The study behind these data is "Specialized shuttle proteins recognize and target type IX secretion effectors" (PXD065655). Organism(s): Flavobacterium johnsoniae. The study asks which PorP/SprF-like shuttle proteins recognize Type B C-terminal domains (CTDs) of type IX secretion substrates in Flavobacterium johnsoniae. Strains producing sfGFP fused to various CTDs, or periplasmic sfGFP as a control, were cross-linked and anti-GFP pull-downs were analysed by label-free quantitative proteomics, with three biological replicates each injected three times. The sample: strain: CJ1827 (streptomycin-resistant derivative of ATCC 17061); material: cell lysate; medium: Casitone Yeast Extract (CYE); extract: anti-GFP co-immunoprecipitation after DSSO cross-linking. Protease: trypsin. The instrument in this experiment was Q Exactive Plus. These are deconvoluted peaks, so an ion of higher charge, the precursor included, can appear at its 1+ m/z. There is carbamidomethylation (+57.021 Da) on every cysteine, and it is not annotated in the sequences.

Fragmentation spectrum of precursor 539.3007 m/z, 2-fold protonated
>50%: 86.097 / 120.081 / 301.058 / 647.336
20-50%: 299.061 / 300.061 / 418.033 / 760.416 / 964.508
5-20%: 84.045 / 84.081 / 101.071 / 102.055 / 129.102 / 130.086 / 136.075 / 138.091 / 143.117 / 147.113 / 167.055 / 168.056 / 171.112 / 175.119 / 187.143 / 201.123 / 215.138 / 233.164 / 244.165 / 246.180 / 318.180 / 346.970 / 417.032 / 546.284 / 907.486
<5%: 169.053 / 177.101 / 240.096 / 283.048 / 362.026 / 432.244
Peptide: LGFLTNGEVK
Confidence: 99%
Formula: C49H80N12O15; Monoisotopic mass: 1076.5866 Da; Bonds covered: 8 of 9; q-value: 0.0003; Source protein: Hypothetical lipoprotein (Fjoh_2621, A5FGL7); Taxon: Flavobacterium johnsoniae; Measured neutral mass: 1076.587 Da; Order not fixed by the main ion series: G7-E8
What each peak is: E-H2O immonium (84.045), K-NH3 immonium (84.081), L/I immonium (86.097), E immonium (102.055), F immonium (120.081), y1-H2O (129.102), y1-NH3 (130.086), a2 (143.117), y1 (147.113), b2 (171.112), int(LT-CO) (187.143), int(LT) (215.138), y2 (246.180), b3 (318.180), y4 (432.244), y5 (546.284), y6 (647.336), y7 (760.416), y8 (907.486), y9 (964.508)